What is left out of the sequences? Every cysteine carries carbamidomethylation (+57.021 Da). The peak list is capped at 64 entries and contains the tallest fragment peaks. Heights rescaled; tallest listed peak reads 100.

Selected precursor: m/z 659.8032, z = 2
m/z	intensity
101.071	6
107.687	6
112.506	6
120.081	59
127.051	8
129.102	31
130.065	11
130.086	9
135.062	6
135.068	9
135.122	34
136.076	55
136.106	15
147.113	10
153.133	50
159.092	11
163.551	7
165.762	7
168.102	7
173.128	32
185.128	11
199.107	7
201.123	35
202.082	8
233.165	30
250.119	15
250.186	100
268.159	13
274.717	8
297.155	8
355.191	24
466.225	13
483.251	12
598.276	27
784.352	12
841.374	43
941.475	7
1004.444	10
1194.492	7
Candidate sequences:
#1 ISNYGWDQSDK(+6.02)	0.99
Theoretical neutral mass: 1317.5933 Da
Matched intensity: 53%
Cleavages seen: 9 of 10
Measured neutral mass: 1317.592 Da
Explained peaks:
m/z 101.071: Q immonium
m/z 135.122: y(1)-H2O
m/z 136.076: Y immonium
m/z 136.106: y(1)-NH3
m/z 153.133: y(1)
m/z 159.092: W immonium
m/z 173.128: a(2)
m/z 201.123: b(2)
m/z 202.082: int(SN)
m/z 268.159: y(2)
m/z 297.155: b(3)-H2O
m/z 355.191: y(3)
m/z 466.225: y(4)-NH3
m/z 483.251: y(4)
m/z 598.276: y(5)
m/z 784.352: y(6)
m/z 841.374: y(7)
m/z 1004.444: y(8)

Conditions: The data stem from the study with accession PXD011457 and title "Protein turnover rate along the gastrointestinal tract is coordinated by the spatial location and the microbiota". The analysed material came from Mus musculus. Sample conditions: treatment: germ-free. The peptides result from digestion with trypsin. Peptides were fragmented with HCD.